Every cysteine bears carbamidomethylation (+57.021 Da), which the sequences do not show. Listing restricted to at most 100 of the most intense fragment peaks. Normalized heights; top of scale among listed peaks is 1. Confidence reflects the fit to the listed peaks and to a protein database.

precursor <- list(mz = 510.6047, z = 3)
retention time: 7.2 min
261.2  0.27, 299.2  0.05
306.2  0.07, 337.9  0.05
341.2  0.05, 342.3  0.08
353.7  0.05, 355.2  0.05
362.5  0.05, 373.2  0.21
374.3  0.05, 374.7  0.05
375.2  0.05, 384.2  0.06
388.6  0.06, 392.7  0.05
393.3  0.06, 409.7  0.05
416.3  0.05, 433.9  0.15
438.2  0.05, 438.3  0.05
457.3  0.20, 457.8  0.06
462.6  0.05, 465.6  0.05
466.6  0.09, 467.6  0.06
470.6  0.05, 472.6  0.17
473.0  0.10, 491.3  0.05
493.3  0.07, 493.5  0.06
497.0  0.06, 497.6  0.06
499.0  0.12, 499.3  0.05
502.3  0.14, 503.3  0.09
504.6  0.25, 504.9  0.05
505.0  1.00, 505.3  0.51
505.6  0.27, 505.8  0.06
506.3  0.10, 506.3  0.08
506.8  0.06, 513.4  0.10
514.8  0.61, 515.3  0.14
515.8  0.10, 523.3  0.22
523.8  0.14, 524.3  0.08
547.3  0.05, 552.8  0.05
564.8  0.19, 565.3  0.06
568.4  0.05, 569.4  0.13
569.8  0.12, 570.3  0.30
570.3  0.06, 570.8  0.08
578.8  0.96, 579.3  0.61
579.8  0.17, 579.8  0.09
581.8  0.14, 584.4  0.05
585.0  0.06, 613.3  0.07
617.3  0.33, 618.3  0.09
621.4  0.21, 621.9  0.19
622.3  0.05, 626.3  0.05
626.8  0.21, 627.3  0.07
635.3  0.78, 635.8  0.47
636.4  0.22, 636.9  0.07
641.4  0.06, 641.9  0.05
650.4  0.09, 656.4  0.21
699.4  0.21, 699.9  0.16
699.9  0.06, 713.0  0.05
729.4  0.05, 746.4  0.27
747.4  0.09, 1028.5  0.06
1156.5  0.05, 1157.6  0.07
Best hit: GRKLGGSQEDQIKN
Confidence: high, 99%
Modified residues: none | Monoisotopic mass: 1528.7958 Da | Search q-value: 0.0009 | From protein: Transaldolase (TALDO1, P37837) | Protein positions: 69-82 | Taxon: Homo sapiens | Precursor neutral mass: 1528.792 Da | Order taken from the database: G1-K3, L4-G6
Peaks accounted for: 261.2: y2 | 342.3: b3 | 392.7: b8++ | 457.3: b9++ | 502.3: y4 | 505.0: prec-H2O+++ | 514.8: b10++ | 569.4: b6 | 569.8: b11-H2O++ | 578.8: b11++ | 617.3: y5 | 618.3: y5 M+1 | 635.3: b12++ | 656.4: b7 | 699.4: b13++ | 746.4: y6 | 747.4: y6 M+1 | 1028.5: b10 | 1156.5: b11

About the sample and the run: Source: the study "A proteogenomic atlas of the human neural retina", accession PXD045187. The origin of the sample is Homo sapiens. Proteogenomic atlas of the healthy human neural retina, combining long-read RNA sequencing, whole-genome sequencing and shotgun proteomics to find novel transcript and protein isoforms. Neural retina from three donors without visual impairment was digested with several proteases to maximise coverage and searched against a custom database of predicted novel open reading frames. Conditions of this sample: material: neural retina; clinical group: healthy (no visual impairment). The digesting enzyme was chymotrypsin. Spectrometer: timsTOF Pro 2. Low-resolution MS/MS; allow 0.5 m/z on fragment masses.